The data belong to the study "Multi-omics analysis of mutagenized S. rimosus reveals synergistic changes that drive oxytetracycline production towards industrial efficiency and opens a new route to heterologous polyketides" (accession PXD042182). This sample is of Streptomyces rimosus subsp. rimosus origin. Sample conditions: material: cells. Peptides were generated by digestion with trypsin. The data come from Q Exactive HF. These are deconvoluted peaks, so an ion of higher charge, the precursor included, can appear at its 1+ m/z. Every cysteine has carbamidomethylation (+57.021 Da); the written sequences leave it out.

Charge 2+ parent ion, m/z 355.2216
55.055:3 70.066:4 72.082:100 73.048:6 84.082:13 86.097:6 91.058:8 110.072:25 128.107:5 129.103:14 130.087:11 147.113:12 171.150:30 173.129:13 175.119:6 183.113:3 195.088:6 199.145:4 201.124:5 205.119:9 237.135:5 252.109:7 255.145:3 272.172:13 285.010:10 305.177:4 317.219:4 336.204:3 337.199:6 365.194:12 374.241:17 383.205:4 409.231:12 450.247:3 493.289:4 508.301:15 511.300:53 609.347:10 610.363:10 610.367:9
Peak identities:
immonium V	72.082
immonium K-NH3	84.082
immonium L/I	86.097
immonium H	110.072
y1-H2O	129.103
y1-NH3	130.087
y1	147.113
a2	171.150
internal-HG	195.088
b2	199.145
internal-VH	237.135
internal-HGG	252.109
y3	317.219
b3	336.204
internal-HGGL	365.194
y4	374.241
b5	450.247
y5	511.300
y6	610.367
Match: VVHGGLK
How sure: very strong, 99%
Modifications: none; Elemental formula: C32H56N10O8; Calculated mass: 708.4283 Da; Intensity explained: 68%; Backbone bonds with an ion: 6 of 6; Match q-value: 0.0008; From protein: Acetate kinase (ackA, A0ABY3Z043); Residues: 97-103; Protein's organism: Streptomyces rimosus; Observed mass: 708.429 Da